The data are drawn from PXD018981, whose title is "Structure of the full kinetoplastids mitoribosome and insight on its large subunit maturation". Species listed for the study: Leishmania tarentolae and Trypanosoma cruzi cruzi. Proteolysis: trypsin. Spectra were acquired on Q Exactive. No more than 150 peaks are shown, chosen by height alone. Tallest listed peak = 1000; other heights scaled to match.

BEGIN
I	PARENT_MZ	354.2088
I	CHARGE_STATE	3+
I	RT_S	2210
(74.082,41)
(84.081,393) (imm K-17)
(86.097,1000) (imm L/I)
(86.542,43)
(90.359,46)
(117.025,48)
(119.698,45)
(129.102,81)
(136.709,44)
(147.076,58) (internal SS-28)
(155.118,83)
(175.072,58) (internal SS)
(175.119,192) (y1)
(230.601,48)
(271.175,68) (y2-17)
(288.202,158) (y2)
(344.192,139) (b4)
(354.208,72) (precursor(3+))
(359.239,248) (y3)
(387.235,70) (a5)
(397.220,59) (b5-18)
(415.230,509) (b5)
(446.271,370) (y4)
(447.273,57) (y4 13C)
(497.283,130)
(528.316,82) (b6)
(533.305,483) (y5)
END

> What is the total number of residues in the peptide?
11 residues.

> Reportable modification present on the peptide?
No, none.

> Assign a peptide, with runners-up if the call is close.
KGSAALSSAIR (very high, 99%)

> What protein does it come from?
Uncharacterized protein (ECC02_003325, A0A7J6YAK2, Trypanosoma cruzi), residues 1385 to 1395 (not unique: other genes encoding it, 2).

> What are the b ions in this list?
b4, b5 and b6.